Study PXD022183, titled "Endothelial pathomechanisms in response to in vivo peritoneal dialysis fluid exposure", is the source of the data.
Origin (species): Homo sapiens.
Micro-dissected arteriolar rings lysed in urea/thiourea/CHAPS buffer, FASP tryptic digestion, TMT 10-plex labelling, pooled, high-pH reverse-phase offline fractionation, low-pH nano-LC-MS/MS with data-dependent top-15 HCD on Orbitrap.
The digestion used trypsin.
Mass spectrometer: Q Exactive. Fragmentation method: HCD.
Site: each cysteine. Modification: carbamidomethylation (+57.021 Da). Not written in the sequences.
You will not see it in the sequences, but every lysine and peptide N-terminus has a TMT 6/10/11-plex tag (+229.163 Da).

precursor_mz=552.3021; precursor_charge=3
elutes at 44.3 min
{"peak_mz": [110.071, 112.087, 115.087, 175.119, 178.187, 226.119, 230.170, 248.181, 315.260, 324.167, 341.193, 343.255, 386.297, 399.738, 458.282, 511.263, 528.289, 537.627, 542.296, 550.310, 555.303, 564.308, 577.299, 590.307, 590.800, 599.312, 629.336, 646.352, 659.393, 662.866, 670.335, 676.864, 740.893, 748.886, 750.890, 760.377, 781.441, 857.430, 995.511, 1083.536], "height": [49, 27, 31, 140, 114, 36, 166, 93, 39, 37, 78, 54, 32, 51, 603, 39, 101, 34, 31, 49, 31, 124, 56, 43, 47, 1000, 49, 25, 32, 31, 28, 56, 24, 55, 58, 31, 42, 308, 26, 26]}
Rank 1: IDPSRPMTPQQR
Reliability: high
PTMs: only the fixed ones | Chemical formula: C67[13C]4H120N21[15N]O21S | Monoisotopic mass: 1653.8824 Da | From protein: Adipocyte enhancer-binding protein 1 (AEBP1, Q8IUX7) | Location: 1005-1016 | Species: Homo sapiens | Order taken from the database: P3-R5, P9-Q10
Peak labels: [(175.119, "y1+"), (528.289, "y4+"), (629.336, "y5+"), (760.377, "y6+"), (857.430, "y7+"), (599.312, "y10++"), (343.255, "b1+"), (458.282, "b2+"), (399.738, "b5++"), (564.308, "b8++"), (676.864, "b10++"), (740.893, "b11++"), (511.263, "y4-NH3+"), (1083.536, "y9-NH3+"), (590.307, "y10-H2O++"), (590.800, "y10-NH3++"), (781.441, "b5-NH3+"), (555.303, "b8-H2O++"), (315.260, "a1+"), (226.119, "internal-PQ"), (341.193, "internal-PSR"), (670.335, "internal-PSRPMT"), (112.087, "R-NH3 immonium"), (230.170, "whole tag")]